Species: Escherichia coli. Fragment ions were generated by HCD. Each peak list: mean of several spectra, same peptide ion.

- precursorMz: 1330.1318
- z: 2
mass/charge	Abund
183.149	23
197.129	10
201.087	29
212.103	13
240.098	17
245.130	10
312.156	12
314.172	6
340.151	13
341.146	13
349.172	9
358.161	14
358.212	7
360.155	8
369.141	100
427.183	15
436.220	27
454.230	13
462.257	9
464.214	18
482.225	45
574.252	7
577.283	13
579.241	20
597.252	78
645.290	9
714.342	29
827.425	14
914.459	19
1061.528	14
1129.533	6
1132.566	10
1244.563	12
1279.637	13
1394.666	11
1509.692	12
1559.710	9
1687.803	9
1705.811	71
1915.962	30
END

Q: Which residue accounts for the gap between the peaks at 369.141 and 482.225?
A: The gap is 113.084, which matches leucine or isoleucine (L/I), residue mass 113.084.

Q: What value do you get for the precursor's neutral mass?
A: The expression (m/z − 1.00728) × 2 evaluates to 2658.249 Da.

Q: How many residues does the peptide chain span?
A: It has 24 residues.

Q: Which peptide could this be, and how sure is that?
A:
1. Q[Gln->pyro-Glu]GAELDFPIPVDDFAFSLHDLSDK	firm

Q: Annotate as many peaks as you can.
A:
  197.129 internal PV
  201.087 internal AE
  212.103 a3
  240.098 b3
  245.130 internal FP
  312.156 internal PVD
  314.172 internal AEL
  340.151 internal ELD-H2O
  341.146 a4
  349.172 y3
  358.161 internal ELD
  358.212 internal FPI
  360.155 internal DFP
  369.141 b4
  427.183 internal PVDD
  454.230 a5
  462.257 y4
  464.214 b5-H2O
  482.225 b5
  574.252 internal PVDDF
  577.283 y5
  579.241 b6-H2O
  597.252 b6
  645.290 internal PVDDFA
  714.342 y6
  827.425 y7
  914.459 y8
  1061.528 y9
  1132.566 y10
  1279.637 y11
  1394.666 y12
  1509.692 y13
  1687.803 y15-H2O
  1705.811 y15
  1915.962 y17